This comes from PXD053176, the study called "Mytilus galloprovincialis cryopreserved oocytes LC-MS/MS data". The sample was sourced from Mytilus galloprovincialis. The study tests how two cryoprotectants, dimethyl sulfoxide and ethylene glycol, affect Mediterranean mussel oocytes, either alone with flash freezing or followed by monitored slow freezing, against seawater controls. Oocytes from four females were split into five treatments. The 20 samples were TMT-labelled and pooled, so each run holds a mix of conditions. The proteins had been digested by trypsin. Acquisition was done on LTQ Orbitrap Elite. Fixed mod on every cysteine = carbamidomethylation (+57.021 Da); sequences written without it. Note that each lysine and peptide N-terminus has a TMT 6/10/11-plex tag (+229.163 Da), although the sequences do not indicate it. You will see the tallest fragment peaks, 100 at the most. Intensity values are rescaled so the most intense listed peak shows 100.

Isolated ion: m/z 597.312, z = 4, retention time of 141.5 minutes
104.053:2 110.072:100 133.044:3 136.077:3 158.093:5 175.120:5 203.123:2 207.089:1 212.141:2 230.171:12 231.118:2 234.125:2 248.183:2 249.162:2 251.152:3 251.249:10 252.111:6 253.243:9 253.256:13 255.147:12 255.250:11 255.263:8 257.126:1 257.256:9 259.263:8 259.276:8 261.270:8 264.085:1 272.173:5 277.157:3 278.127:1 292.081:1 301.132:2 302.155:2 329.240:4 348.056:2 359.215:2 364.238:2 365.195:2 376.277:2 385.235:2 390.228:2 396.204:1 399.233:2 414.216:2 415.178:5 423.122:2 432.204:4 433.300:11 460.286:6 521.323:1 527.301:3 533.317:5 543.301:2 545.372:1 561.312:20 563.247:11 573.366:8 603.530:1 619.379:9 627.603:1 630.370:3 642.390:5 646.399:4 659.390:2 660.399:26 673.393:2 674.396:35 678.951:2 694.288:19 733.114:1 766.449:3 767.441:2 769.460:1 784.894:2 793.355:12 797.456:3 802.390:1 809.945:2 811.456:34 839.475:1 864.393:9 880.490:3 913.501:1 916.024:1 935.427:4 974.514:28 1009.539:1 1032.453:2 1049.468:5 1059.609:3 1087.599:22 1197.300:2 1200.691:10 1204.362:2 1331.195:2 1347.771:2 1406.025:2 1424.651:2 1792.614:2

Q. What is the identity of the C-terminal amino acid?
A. Arginine [R].

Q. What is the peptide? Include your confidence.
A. {"ETTLHYLIHNAAVMMCPR": 0.99}

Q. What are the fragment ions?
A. {"110.072": "imm. H", "674.396": "b_4", "811.456": "b_5", "974.514": "b_6", "1087.599": "b_7", "561.312": "b_3", "694.288": "y_5", "255.147": "y_2-NH3", "793.355": "y_6", "230.171": "tag ion", "563.247": "y_4", "1200.691": "b_8", "864.393": "y_7", "252.111": "int HN", "175.120": "y_1", "533.317": "a_3", "1049.468": "y_9", "272.173": "y_2", "415.178": "y_3-NH3", "158.093": "y_1-NH3", "935.427": "y_8", "646.399": "a_4", "432.204": "y_3", "251.152": "int LH", "136.077": "imm. Y", "133.044": "imm. C(cam)", "1059.609": "a_7", "527.301": "int LHYL", "277.157": "int YL", "543.301": "b_3-H2O", "104.053": "imm. M", "364.238": "int LIH", "1032.453": "y_9-NH3", "203.123": "int VM-CO", "423.122": "int MMC", "302.155": "int AVM", "301.132": "int HY", "365.195": "int IHN", "359.215": "b_1", "249.162": "int YL-CO", "414.216": "int LHY", "231.118": "int VM", "292.081": "int MC", "264.085": "int MC-CO", "257.126": "int NAA"}
Probably mixed in: VMISHLNFWGK, 3+, precursor 597.35. Ions: y_1 376.277, y_2 433.300, b_3 573.366, y_3 619.379, b_4 660.399, y_4 766.449, b_5 797.456, y_5 880.490